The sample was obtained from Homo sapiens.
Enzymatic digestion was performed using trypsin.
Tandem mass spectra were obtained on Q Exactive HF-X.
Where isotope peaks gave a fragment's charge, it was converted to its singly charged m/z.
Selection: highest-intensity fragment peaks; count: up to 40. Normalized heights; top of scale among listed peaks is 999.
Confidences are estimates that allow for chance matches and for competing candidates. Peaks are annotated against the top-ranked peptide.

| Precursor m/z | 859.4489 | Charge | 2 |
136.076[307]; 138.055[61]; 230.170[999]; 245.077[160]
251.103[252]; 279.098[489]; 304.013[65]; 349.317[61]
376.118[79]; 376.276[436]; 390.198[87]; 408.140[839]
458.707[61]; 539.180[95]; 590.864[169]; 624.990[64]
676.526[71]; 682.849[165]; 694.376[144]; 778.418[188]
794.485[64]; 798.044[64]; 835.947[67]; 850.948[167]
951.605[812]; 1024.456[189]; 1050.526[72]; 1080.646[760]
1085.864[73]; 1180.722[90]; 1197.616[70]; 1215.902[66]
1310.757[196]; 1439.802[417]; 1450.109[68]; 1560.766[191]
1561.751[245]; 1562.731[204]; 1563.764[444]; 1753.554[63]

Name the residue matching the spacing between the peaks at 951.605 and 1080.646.
Spacing 129.041 -> glutamate (E), residue mass 129.043.

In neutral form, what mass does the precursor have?
Multiplying (m/z − 1.00728) by 2 gives a neutral mass of 1716.883 Da.

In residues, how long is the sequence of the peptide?
10 residues long.

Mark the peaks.
376.276 y1+; 951.605 y4+; 1080.646 y5+; 1310.757 y7+; 1439.802 y8+; 279.098 b2+; 408.140 b3+; 539.180 b4+; 251.103 a2+; 245.077 internal DE; 376.118 internal DEM; 136.076 Imm-Y; 230.170 whole tag

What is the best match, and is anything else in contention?
YDEMVESMK(+229.16)K(+229.16), probability 0.99

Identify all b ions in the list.
b2, b3 and b4.

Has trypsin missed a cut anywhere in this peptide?
The enzyme failed to cut after K9, giving a count of 1.